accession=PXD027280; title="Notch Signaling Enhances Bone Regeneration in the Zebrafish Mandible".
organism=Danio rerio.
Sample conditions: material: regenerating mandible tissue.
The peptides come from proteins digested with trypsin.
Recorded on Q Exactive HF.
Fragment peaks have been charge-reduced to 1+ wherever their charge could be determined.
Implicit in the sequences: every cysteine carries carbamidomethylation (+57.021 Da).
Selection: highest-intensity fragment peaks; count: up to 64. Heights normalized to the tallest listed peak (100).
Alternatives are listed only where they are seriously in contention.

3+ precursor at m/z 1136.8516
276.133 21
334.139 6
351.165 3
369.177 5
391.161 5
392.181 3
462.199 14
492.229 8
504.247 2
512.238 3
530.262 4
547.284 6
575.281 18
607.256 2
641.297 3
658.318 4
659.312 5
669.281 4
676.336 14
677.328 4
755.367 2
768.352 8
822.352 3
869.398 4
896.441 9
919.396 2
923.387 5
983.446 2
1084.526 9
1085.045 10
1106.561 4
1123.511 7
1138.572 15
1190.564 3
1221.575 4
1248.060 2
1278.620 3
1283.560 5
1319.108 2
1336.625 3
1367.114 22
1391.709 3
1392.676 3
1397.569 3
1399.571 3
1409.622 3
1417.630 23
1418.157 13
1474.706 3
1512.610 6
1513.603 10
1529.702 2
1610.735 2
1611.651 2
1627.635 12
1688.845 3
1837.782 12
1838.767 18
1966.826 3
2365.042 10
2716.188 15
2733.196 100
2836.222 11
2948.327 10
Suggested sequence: ADFQLTPAAEGGGEVKPLN[+0.9840]DCNSLTNTDTDEK
Confidence: 0.80
Next best: ADFQLTPAAEGGGEVKPLNDCN[+0.9840]SLTNTDTDEK (confidence 0.05)
Positional isomers that this scan does not fully resolve.
Fragment ions under the best match:
2733.196 → y(26)
1417.630 → y(27)++
1367.114 → y(26)++
276.133 → int FQ
575.281 → b(5)
2716.188 → y(26)-NH3
676.336 → b(6)
462.199 → b(4)
1627.635 → y(14)
1837.782 → y(16)
2365.042 → y(22)
1513.603 → y(13) isotope
492.229 → y(4)
1123.511 → y(10)
547.284 → a(5)
1512.610 → y(13)
334.139 → b(3)
659.312 → b(6)-NH3
369.177 → int PAAE
391.161 → int DFQ
923.387 → y(8)
658.318 → b(6)-H2O
1397.569 → y(12)
822.352 → y(7)
755.367 → b(7)-H2O
607.256 → y(5)
1529.702 → y(29)-NH3++
983.446 → y(17)++
504.247 → int DFQL
919.396 → y(16)++